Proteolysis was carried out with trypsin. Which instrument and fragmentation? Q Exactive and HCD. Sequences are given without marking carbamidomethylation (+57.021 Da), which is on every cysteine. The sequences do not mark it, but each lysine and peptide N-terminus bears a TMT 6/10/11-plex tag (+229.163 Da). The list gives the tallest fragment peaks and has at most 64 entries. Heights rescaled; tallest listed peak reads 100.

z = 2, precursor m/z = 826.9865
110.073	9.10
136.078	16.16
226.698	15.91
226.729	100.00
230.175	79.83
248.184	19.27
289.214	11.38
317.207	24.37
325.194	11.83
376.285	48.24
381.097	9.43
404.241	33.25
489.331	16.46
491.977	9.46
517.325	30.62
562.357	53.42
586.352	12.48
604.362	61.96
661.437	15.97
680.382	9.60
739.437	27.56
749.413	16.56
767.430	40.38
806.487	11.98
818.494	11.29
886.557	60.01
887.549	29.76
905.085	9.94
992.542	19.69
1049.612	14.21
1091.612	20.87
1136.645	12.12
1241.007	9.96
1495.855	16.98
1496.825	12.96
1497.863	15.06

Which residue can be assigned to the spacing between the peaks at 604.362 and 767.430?
A gap of 163.068 fits tyrosine (Y), residue mass 163.063.

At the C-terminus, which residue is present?
Lysine, K.

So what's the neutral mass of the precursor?
1651.958 Da, found by subtracting 1.00728 from the m/z and multiplying the difference by 2.

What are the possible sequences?
1. SSISYPQVWK | secure, 99%

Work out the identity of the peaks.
{"136.08": "imm(Y)", "230.18": "cleaved tag", "289.21": "a1", "317.21": "b1", "325.19": "int(PQV)", "376.29": "y1", "404.24": "b2", "489.33": "a3", "517.33": "b3", "562.36": "y2", "586.35": "b4-18", "604.36": "b4", "661.44": "y3", "739.44": "a5", "749.41": "b5-18", "767.43": "b5", "886.56": "y5", "887.55": "y5 13C", "992.54": "b7", "1049.61": "y6", "1091.61": "b8", "1136.65": "y7"}

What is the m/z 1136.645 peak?
Ion: y7. m/z: 1136.645. Corresponds to the last 7 residues (SYPQVWK), charge 1+.